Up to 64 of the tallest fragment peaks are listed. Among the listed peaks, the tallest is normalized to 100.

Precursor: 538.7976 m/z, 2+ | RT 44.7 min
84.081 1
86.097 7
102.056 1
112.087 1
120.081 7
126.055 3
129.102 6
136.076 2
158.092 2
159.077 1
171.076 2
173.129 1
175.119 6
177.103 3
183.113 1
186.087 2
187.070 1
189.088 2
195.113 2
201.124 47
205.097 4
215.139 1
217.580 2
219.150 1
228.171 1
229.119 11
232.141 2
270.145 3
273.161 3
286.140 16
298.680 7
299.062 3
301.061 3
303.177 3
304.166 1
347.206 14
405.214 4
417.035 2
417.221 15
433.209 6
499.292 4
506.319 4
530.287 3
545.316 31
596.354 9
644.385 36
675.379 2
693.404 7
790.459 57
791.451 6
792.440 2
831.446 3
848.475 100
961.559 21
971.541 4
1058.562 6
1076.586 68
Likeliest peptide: DIGFVKNAGR [possible, 50%]; else DLGFVKNAGR [possible, 50%]
Leucine and isoleucine cannot be told apart here.
Precursor neutral mass: 1075.581 Da
Assignments for the first candidate: 175.119: y1 | 232.141: y2 | 303.177: y3 | 417.221: y4 | 545.316: y5 | 273.161: y5++ | 644.385: y6 | 791.451: y7 | 848.475: y8 | 961.559: y9 | 229.119: b2 | 286.140: b3 | 433.209: b4 | 158.092: y1-NH3 | 831.446: y8-NH3 | 201.124: a2 | 405.214: a4 | 530.287: p-NH3++ | 1076.586: p | 177.103: int. GF-CO | 186.087: int. NA | 205.097: int. GF | 228.171: int. VK | 304.166: int. GFV | 84.081: imm. K-NH3 | 86.097: imm. L/I | 112.087: imm. R-NH3 | 120.081: imm. F

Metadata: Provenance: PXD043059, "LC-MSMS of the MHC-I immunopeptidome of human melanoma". The sample under study is from Homo sapiens. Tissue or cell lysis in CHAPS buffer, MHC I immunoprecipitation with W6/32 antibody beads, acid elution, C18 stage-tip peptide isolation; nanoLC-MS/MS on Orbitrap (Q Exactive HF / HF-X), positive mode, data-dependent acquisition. The sample: extract: MHC class I immunoprecipitated peptides. Peptides analyzed as is, no protease digest.